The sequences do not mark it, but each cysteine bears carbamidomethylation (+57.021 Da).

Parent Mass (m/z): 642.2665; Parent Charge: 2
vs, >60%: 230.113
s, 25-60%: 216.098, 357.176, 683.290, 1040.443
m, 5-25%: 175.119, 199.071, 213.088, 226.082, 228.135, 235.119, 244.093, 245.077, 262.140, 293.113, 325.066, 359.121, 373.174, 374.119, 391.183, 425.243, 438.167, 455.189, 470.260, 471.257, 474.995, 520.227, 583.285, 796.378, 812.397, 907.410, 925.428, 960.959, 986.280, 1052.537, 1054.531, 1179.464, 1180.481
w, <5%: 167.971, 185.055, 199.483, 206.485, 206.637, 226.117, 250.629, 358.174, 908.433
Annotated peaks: {"216.098": "a2", "226.082": "b2-H2O", "244.093": "b2", "262.140": "y2", "359.121": "b3", "373.174": "y3-H2O", "374.119": "internal-EDE", "391.183": "y3", "520.227": "y4", "683.290": "y5", "796.378": "y6", "907.410": "y7-H2O", "1040.443": "y8"}
Proposed peptides:
* NEDEIYEEDK (prob. 99%)
PTMs: none
Calculated mass: 1282.5201 Da
Matched intensity: 37%
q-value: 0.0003
Protein's organism: Aquifex aeolicus
Measured neutral mass: 1282.518 Da

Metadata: The specimen is from Aquifex aeolicus. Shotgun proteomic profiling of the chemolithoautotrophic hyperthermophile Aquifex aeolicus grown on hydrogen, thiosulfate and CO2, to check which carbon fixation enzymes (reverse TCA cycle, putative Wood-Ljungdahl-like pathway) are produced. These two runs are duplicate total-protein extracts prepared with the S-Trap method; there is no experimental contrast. Protease for the digest: trypsin. Instrument and fragmentation method: Q Exactive, HCD.